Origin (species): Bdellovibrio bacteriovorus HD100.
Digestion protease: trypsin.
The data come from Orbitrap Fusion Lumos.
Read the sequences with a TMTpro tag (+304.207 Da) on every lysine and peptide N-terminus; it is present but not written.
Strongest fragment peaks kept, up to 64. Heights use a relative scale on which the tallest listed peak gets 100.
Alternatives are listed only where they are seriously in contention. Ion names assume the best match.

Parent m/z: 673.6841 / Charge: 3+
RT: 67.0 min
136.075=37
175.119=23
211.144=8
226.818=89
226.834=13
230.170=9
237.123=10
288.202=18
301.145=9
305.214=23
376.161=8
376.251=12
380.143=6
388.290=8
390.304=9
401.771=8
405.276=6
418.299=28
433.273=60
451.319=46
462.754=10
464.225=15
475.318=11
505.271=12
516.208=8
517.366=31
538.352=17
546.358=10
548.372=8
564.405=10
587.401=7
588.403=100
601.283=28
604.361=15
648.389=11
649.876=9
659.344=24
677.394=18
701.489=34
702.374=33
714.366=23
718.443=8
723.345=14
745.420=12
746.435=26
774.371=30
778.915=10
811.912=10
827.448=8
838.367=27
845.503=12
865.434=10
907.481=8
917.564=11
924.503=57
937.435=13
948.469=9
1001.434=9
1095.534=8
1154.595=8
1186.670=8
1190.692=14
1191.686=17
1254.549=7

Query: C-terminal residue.
Arginine, R.

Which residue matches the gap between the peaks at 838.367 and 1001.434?
Spacing 163.067 -> tyrosine (Y), residue mass 163.063.

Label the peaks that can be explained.
175.119  y1 +R
505.271  y4 +TTQ
723.345  y6 +AM[Oxidation]
838.367  y7 +D
1001.434  y8 +Y
418.299  b1 +I
517.366  b2 +V
588.403  b3 +A
701.489  b4 +I
917.564  b6 +TD
659.344  y6-CH4SO
774.371  y7-CH4SO
937.435  y8-CH4SO
390.304  a1
380.143  internal DTY
136.075  Y immonium
305.214  intact tag

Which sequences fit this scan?
IVAITDTYDAM[Oxidation]TTQR
Confidence: very high
Next best: none in contention

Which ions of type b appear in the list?
b1, b2, b3, b4 and b6.

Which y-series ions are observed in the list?
y1, y4, y6, y7 and y8.